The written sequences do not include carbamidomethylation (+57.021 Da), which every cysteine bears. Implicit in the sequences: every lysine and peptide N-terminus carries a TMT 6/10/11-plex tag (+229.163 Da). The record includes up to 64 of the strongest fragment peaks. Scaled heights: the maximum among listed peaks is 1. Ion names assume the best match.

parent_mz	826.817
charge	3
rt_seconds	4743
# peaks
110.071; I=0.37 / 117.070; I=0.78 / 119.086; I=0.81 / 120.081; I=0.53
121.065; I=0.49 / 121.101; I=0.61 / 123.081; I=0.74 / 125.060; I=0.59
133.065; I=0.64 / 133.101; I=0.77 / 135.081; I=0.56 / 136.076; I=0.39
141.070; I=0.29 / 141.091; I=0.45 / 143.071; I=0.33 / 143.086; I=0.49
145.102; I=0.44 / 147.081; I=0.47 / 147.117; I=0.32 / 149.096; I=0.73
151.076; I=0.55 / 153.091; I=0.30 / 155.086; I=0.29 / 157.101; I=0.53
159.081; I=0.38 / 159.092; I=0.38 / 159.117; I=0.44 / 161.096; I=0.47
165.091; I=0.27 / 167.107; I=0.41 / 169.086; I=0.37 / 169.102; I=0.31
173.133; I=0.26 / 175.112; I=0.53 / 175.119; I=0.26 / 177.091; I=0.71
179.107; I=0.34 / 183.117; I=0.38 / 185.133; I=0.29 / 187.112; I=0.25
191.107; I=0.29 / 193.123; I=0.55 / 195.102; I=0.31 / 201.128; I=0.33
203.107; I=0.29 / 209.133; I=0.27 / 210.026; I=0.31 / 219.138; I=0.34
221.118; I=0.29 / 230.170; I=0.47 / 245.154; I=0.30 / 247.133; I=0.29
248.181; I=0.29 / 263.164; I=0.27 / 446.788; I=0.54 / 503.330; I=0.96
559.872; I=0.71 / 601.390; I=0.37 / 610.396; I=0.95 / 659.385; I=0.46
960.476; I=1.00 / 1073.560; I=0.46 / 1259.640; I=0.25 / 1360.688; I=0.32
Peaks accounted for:
175.12 y1
659.39 y6
960.48 y9
1073.56 y10
1259.64 y11
1360.69 y12
446.79 b4^2+
503.33 b5^2+
559.87 b6^2+
610.40 b7^2+
601.39 b7-H2O^2+
120.08 immonium F
159.09 immonium W
230.17 cleaved tag
Putative peptide: SKFALITWIGEDVSGLQR - 90%
Mods: only the fixed ones; Calculated mass: 2477.4048 Da; Intensity explained: 26%; Backbone bonds with an ion: 8 of 17; From protein: Coactosin-like protein (Cotl1, Q9CQI6); Residues: 74-91; Organism: Mus musculus; Order taken from the database: S1-A4, G10-D12, V13-Q17

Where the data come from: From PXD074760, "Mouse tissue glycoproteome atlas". The sample derives from Mus musculus. Sample conditions: strain: C57BL/6N; material: small intestine; extract: glycopeptide enriched (ZIC-HILIC); sex: 5 male and 5 female mice plus pooled reference in one TMT set. The protein sample was treated with trypsin for digestion. Mass spectrometer Orbitrap Exploris 240, fragmentation HCD.